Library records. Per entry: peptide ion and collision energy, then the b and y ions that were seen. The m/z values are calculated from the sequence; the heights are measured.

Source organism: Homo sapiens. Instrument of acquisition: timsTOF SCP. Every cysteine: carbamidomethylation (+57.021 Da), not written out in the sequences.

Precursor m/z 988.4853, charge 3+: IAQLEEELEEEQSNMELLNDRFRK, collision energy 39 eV
313.19	29	b(3)+
361.21	65	y(5)++
426.27	77	b(4)+
555.31	65	b(5)+
684.36	45	b(6)+
718.38	83	y(11)++
761.89	62	y(12)++
813.40	26	b(7)+
954.97	100	y(15)++
1019.49	8	y(16)++
1205.07	74	y(19)++
1269.59	63	y(20)++
1326.13	62	y(21)++

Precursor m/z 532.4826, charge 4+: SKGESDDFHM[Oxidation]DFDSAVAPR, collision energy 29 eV
216.13	50	b(2)+
221.64	44	y(4)++
272.17	52	y(2)+
273.16	63	b(3)+
302.63	73	b(6)++
343.21	100	y(3)+
402.20	48	b(4)+
442.28	88	y(4)+
489.23	27	b(5)+
513.31	63	y(5)+
575.73	57	b(10)++
600.35	47	y(6)+
604.26	58	b(6)+
633.24	60	b(11)++
706.77	52	b(12)++
715.37	24	y(7)+
719.28	33	b(7)+
764.29	42	b(13)++
807.80	39	b(14)++
843.32	28	b(15)++
1003.41	44	b(9)+
1685.64	18	b(15)+

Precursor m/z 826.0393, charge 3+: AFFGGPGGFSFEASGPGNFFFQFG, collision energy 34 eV
351.17	30	y(3)+
423.20	100	b(4)+
634.30	22	b(7)+
645.30	79	y(5)+
838.39	87	b(9)+
925.42	22	b(10)+
1072.49	46	b(11)+
1117.51	61	y(10)+

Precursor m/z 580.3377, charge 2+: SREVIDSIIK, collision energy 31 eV
260.20	65	y(2)+
373.18	35	b(3)+
460.31	42	y(4)+
472.25	33	b(4)+
575.34	34	y(5)+
585.34	20	b(5)+
700.36	68	b(6)+
787.39	100	b(7)+
900.48	45	b(8)+
916.53	28	y(8)+
1013.56	15	b(9)+

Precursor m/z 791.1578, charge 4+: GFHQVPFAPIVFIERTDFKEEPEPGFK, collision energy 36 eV
337.68	85	y(6)++
342.16	77	b(3)+
442.72	66	b(8)++
448.26	81	y(4)+
470.21	80	b(4)+
491.25	74	b(9)++
530.77	100	y(9)++
547.79	61	b(10)++
569.28	89	b(5)+
577.30	36	y(5)+
597.33	46	b(11)++
604.30	96	y(10)++
666.34	36	b(6)+
670.86	69	b(12)++
674.35	34	y(6)+
791.92	96	b(14)++
813.40	62	b(7)+
854.91	81	y(14)++
884.44	46	b(8)+
911.45	74	y(15)++
920.50	74	b(16)++
932.44	47	y(8)+
978.01	94	b(17)++
984.99	65	y(16)++
1034.52	80	y(17)++
1091.06	48	y(18)++
1139.59	50	y(19)++

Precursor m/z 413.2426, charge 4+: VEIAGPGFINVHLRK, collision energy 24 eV
303.21	27	y(2)+
342.20	47	b(3)+
413.24	60	b(4)+
416.30	58	y(3)+
440.28	80	y(7)++
470.26	97	b(5)+
513.81	100	y(8)++
542.32	24	y(9)++
553.36	49	y(4)+
652.43	11	y(5)+
766.47	33	y(6)+
879.55	44	y(7)+

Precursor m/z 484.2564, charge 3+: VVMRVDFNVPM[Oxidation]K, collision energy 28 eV
294.15	60	y(2)+
391.20	100	y(3)+
424.23	19	b(7)++
604.31	54	y(5)+
626.81	68	y(10)++
676.35	71	y(11)++
700.38	48	b(6)+
847.45	86	b(7)+
961.49	62	b(8)+
1060.56	58	b(9)+